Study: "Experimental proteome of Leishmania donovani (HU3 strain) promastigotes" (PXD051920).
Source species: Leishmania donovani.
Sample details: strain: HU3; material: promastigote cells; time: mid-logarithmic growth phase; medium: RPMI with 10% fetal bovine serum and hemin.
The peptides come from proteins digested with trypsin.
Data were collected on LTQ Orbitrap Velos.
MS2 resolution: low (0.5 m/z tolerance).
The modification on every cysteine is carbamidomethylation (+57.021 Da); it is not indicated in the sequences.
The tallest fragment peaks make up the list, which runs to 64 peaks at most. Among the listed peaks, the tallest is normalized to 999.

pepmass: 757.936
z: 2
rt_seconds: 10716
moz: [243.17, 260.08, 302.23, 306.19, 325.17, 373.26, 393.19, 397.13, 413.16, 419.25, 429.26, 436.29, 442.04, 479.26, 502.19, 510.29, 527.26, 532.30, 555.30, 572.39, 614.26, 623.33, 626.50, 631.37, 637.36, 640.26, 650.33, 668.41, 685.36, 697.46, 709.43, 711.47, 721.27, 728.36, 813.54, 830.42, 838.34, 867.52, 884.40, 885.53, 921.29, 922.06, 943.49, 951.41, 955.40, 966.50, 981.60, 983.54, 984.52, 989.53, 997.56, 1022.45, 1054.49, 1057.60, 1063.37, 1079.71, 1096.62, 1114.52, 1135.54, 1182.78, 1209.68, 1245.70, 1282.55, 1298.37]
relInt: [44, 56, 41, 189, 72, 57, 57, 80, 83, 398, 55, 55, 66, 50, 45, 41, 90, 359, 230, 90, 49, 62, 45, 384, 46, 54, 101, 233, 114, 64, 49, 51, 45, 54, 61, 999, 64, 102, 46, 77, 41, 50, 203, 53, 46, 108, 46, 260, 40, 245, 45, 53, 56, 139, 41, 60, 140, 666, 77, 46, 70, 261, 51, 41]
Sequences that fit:
1. IGVMGNLAQVLLMR [0.99]
Modifications: none; Chemical formula: C66H119N19O17S2; Intensity explained: 69%; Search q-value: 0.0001; Order taken from the database: I1-V3, A8-Q9, M13-R14
What each peak is: 306.19: y2, 419.25: y3, 532.30: y4, 631.37: y5, 830.42: y7, 943.49: y8, 1057.60: y9, 1114.52: y10, 1245.70: y11, 623.33: y11++, 572.39: b6, 685.36: b7, 884.40: b9, 983.54: b10, 1096.62: b11, 1209.68: b12, 813.54: y7-NH3, 555.30: b6-NH3, 668.41: b7-NH3, 867.52: b9-NH3, 966.50: b10-NH3, 1079.71: b11-NH3, 373.26: a4, 728.36: a8, 984.52: b10 13C